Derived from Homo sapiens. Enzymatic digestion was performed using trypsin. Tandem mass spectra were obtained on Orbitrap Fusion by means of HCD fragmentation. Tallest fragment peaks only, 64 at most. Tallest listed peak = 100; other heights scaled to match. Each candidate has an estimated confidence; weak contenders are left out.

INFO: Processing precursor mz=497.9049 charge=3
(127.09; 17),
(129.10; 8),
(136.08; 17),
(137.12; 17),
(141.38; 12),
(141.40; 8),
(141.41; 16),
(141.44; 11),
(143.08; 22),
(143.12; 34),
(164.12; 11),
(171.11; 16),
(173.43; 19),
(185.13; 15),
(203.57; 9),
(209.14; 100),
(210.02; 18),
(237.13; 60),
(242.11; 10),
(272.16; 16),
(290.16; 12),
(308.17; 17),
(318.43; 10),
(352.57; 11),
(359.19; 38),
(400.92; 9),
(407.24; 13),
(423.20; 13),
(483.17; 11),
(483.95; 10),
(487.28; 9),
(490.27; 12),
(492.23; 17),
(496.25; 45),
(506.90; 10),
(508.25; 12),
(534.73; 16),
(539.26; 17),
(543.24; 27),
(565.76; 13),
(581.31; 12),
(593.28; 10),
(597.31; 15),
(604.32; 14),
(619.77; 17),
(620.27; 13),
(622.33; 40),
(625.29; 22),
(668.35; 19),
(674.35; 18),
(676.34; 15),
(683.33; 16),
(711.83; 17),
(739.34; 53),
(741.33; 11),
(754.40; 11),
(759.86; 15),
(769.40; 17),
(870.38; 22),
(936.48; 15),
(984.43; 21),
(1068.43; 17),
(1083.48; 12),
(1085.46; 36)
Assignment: HVAVTNMNEHSSR(+10.01)
Conf.: 99%
Mods: a heavy SILAC label on R13
Theoretical neutral mass: 1490.6924 Da
Explained intensity: 56%
Backbone bonds with an ion: 11 of 12
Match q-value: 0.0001
Neutral mass: 1490.693 Da
Residues whose order the peaks leave open: H1-V2
Peak labels: int VA-CO (143.12) | int VA (171.11) | y1 (185.13) | a2 (209.14) | b2 (237.13) | y2 (272.16) | b3-H2O (290.16) | b3 (308.17) | y3 (359.19) | b4 (407.24) | b5-H2O (490.27) | parent-NH3^3+ (492.23) | y4 (496.25) | y9-NH3^2+ (534.73) | y9^2+ (543.24) | b6-H2O (604.32) | y11-NH3^2+ (619.77) | b6 (622.33) | y5 (625.29) | y6 (739.34) | y7 (870.38) | y8 (984.43) | y9-NH3 (1068.43) | y9 (1085.46)